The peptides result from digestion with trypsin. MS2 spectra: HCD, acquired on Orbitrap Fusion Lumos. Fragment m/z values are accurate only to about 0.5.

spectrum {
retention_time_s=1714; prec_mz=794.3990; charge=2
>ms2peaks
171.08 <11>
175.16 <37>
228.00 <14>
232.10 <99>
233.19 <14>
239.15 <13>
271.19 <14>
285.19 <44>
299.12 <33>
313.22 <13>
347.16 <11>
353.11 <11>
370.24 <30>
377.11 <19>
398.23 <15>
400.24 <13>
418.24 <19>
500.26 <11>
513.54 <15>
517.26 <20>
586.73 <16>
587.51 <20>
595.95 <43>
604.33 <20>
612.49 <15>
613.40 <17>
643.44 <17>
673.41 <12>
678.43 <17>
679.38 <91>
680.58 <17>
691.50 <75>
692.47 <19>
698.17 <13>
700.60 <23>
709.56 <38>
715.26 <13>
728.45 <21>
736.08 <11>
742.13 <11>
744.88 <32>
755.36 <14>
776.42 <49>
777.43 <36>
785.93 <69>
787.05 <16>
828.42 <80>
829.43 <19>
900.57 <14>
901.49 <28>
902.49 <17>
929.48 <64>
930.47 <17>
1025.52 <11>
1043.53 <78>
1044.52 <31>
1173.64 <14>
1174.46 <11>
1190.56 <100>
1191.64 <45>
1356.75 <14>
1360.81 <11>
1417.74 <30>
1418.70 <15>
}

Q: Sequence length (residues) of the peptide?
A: Residues: 16.

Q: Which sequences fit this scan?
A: VAGGIFNTHSSVADGR, 99%

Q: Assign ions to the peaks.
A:
b(2) 171.08
y(1) 175.16
y(2) 232.10
b(4) 285.19
y(3) 347.16
a(5) 370.24
b(5) 398.23
y(4)-H2O 400.24
y(4) 418.24
y(5)-NH3 500.26
y(5) 517.26
y(11)++ 595.95
y(6) 604.33
y(7)-H2O 673.41
y(7) 691.50
y(7) 13C 692.47
y(14)++ 709.56
y(15)-H2O++ 736.08
y(15)++ 744.88
y(8) 828.42
y(8) 13C 829.43
y(9) 929.48
y(9) 13C 930.47
y(10)-H2O 1025.52
y(10) 1043.53
y(10) 13C 1044.52
y(11) 1190.56
y(11) 13C 1191.64
b(14) 1356.75
y(13) 1360.81
y(14) 1417.74
y(14) 13C 1418.70